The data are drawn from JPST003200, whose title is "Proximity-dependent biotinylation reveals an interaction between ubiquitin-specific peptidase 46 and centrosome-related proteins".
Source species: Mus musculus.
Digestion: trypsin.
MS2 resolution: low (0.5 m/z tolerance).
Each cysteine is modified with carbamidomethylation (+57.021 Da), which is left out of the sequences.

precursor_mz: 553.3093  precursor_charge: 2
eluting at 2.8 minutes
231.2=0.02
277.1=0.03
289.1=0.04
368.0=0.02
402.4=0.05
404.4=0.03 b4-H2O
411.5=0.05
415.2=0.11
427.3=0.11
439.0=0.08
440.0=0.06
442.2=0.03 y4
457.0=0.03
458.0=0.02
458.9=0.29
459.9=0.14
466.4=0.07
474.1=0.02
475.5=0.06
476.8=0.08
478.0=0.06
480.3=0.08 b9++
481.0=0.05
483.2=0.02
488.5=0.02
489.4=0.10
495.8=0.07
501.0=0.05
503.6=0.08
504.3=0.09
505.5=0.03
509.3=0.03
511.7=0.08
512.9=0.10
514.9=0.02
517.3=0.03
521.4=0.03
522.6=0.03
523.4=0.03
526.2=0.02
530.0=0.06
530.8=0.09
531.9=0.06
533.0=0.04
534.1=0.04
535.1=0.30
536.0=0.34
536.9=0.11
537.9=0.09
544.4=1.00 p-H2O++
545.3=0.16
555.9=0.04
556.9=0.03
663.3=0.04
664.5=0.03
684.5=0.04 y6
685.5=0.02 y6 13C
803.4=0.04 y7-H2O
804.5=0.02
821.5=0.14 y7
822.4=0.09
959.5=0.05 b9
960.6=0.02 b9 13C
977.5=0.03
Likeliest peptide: VGKHELTGHK
Estimated confidence: 0.99
Also possible: -
Mods: none
Chemical formula: C48H80N16O14
Precursor error: +0.1 ppm
Precursor neutral mass: 1104.604 Da